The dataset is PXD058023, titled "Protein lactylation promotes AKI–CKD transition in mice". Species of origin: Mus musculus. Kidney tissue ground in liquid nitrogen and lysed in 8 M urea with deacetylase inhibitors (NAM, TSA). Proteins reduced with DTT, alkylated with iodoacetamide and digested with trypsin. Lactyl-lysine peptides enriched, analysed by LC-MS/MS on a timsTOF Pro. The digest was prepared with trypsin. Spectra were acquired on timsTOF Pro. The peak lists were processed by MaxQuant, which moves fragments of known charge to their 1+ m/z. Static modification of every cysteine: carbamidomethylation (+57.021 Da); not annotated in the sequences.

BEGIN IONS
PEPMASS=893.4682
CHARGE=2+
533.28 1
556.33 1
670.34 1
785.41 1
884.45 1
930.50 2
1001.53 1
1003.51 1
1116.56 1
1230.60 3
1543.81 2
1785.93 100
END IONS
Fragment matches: 533.28 -> y4, 556.33 -> b4, 670.34 -> y5, 785.41 -> b6, 884.45 -> prec-H2O++, 930.50 -> y7, 1001.53 -> y8, 1003.51 -> b8, 1116.56 -> y9, 1230.60 -> y10, 1543.81 -> y12, 1785.93 -> prec
Rank 1: LEK[+72.0211]INDAFLHVMQR, probability 0.35
Precursor neutral mass: 1784.922 Da